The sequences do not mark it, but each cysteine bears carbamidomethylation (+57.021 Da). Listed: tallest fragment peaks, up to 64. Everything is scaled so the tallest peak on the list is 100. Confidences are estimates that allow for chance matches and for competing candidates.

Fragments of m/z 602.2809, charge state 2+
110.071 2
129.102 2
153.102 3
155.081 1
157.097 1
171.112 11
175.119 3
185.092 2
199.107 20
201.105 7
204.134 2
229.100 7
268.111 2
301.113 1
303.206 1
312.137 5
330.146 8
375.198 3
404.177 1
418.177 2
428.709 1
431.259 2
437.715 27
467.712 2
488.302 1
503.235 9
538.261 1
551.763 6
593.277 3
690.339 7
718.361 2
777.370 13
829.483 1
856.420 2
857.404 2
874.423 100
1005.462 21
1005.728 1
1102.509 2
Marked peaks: [(175.119, "y1+ +R"), (375.198, "y3+ +AE"), (690.339, "y6+ +SVE"), (777.370, "y7+ +S"), (874.423, "y8+ +P"), (437.715, "y8++"), (1005.462, "y9+ +M"), (503.235, "y9++"), (1102.509, "y10+ +P"), (551.763, "y10++"), (199.107, "b2+ +TP"), (330.146, "b3+ +M"), (856.420, "y8-H2O+"), (857.404, "y8-NH3+"), (428.709, "y8-H2O++"), (312.137, "b3-H2O+"), (171.112, "a2+"), (593.277, "p-H2O++"), (157.097, "PS-CO internal"), (185.092, "PS internal"), (201.105, "PM-CO internal"), (229.100, "PM internal")]
Peptide: TPMPSSVEAER (highly likely)
Theoretical neutral mass: 1202.5601 Da; Mass error: -10.7 ppm; Bond coverage: 7 of 10; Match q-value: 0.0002; From protein: Nuclear distribution protein nudE homolog 1 (NDE1, Q9NXR1); Measured neutral mass: 1202.547 Da; Residues whose order the peaks leave open: S6-E8, A9-E10

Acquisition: Source species: Homo sapiens. Protein cleavage by trypsin. Mass spectrometer Orbitrap Exploris 480, fragmentation HCD.